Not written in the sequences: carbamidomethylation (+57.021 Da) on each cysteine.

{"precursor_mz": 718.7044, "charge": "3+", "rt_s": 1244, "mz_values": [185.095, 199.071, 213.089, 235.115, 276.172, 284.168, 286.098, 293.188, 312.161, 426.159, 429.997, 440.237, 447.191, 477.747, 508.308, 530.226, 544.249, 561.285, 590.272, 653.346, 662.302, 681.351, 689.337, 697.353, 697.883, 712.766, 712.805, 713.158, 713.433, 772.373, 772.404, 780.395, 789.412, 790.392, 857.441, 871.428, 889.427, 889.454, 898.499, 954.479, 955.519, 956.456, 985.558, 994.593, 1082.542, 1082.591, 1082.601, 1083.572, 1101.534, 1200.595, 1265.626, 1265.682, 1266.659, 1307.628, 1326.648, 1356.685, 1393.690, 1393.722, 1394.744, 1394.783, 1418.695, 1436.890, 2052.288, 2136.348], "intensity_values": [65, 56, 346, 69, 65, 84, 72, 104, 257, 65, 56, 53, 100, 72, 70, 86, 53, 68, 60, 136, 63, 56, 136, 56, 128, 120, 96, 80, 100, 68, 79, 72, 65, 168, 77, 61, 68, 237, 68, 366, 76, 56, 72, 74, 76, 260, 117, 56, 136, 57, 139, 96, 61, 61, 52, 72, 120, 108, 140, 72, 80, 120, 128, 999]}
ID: KSSESAVTVPDVPSFDTLFK (90%)
Modified residues: none
Chemical formula: C97H152N22O33
Monoisotopic mass: 2153.0892 Da
Bond coverage: 8 of 19
Measured neutral mass: 2153.091 Da
Identified fragments: 477.747 y8²⁺, 508.308 y4, 590.272 b6, 689.337 b7, 772.373 b8-H2O, 790.392 b8, 857.441 y7, 871.428 b9-H2O, 889.454 b9, 954.479 y8, 1101.534 b11, 1200.595 b12, 1265.626 y11

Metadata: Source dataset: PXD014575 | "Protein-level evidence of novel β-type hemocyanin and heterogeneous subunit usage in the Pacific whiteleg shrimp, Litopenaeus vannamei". Species: Penaeus vannamei. Conditions of this sample: material: hemolymph. enzyme=trypsin. Instrument of acquisition: TripleTOF 5600.